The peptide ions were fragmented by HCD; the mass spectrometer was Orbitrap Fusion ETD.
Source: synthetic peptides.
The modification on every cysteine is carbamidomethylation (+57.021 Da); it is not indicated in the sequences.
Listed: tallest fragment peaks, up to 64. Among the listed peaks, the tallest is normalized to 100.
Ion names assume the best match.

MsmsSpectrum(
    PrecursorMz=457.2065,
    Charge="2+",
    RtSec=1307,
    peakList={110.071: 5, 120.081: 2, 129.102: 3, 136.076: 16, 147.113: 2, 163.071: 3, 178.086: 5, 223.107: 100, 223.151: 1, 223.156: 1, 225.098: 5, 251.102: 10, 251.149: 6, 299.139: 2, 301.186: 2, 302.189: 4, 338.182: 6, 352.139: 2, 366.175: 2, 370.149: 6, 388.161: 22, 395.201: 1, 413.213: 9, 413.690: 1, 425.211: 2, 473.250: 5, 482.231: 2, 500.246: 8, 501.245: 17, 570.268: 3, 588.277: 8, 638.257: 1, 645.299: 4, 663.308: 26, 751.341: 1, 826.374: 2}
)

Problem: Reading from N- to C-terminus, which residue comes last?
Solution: Glycine (G)

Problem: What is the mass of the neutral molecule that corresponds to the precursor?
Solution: 912.398 Da. Working: subtract the proton mass 1.00728 from the m/z, then multiply by 2.

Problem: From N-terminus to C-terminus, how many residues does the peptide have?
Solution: Its length is 8 residues.

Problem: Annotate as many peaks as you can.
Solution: 163.071 is y_2; 413.213 is y_4; 500.246 is y_5; 663.308 is y_6; 826.374 is y_7; 413.690 is y_7^2; 251.102 is b_2; 638.257 is b_5; 751.341 is b_6; 395.201 is y_4-H2O; 482.231 is y_5-H2O; 645.299 is y_6-H2O; 223.107 is a_2; 223.156 is int HL-CO; 225.098 is int SH; 251.149 is int HL; 338.182 is int SHL; 370.149 is int YSH-H2O; 388.161 is int YSH; 425.211 is int SHLS; 501.245 is int YSHL; 110.071 is immonium H; 136.076 is immonium Y

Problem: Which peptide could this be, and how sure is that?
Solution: SYYSHLSG
Estimated confidence: 0.99

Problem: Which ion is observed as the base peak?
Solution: m/z 223.107: a_2, the first 2 residues (SY), charge 1+, minus CO.

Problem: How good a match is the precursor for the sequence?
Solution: Compared with the calculated m/z (457.2061), the error amounts to +0.8 ppm.